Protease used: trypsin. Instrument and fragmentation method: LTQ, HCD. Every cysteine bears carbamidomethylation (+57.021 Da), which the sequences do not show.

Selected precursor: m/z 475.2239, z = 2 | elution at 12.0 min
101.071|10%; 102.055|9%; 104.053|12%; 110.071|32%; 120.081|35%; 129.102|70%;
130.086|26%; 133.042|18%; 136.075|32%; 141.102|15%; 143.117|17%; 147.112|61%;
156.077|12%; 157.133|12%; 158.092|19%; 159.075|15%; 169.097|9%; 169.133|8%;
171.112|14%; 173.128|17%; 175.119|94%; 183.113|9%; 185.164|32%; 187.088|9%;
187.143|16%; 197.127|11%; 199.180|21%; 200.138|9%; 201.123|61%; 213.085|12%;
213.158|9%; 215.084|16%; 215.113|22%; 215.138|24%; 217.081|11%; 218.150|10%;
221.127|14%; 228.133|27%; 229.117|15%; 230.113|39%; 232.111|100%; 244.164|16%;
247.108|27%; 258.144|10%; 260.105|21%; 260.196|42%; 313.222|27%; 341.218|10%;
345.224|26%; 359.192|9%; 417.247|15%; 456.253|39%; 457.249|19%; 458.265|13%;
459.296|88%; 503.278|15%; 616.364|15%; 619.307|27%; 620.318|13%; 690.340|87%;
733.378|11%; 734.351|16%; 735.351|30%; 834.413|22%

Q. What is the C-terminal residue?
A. Arginine, R.

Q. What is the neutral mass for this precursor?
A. From (m/z − 1.00728) × 2 we get 948.433 Da.

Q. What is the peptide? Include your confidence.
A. {"CVASDLER": "98%"}

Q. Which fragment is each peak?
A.
mz,ion
102.055,imm(E)
133.042,a1
158.092,y1-NH3
175.119,y1
232.111,a2
258.144,internal-VAS
260.105,b2
417.247,y3
619.307,y5
690.340,y6

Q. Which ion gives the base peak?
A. m/z 232.111 is a2: the first 2 residues (CV), charge 1+, minus CO.

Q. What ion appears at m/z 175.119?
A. m/z 175.119 is labelled y1, which refers to the last residue (R), charge 1+.

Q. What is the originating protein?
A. DENN domain and WD repeat-containing protein SCD1 (SCD1, Q8RXA7), residues 1159 to 1166; number of other genes with the same peptide: 1.

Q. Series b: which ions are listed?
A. b2.